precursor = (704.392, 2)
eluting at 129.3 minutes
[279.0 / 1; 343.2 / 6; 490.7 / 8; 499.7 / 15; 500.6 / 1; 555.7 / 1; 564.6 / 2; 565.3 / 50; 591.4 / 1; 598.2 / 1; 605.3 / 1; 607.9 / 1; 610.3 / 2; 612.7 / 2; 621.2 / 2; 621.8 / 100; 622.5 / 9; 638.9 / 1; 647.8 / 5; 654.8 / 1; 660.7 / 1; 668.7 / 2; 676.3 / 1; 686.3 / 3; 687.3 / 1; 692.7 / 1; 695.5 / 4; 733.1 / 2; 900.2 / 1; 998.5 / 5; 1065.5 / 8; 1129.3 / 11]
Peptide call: (tmt)-LPGISETAMIF
Probability correct: 80%
Other contenders: other (20%)
Fragment annotation: 1065.5 -> y(10), 343.2 -> b(1), 610.3 -> b(4), 998.5 -> b(8), 1129.3 -> b(9), 695.5 -> p-H2O++

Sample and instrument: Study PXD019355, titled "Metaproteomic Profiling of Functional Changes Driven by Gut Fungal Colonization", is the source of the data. The analysed material came from Mus musculus. Jejunal tissue lysed by bead-beating, trypsin digested, TMT 6-plex labelled, C18 nanoLC 120 min gradient, Orbitrap Fusion Lumos with MS2 and MS3 (SPS) acquisition. Experimental condition: material: jejunal tissue. Peptides were produced with trypsin as the protease. The spectra come from Orbitrap Fusion Lumos, and fragmentation was by CID. Fragment tolerance: 0.5 m/z.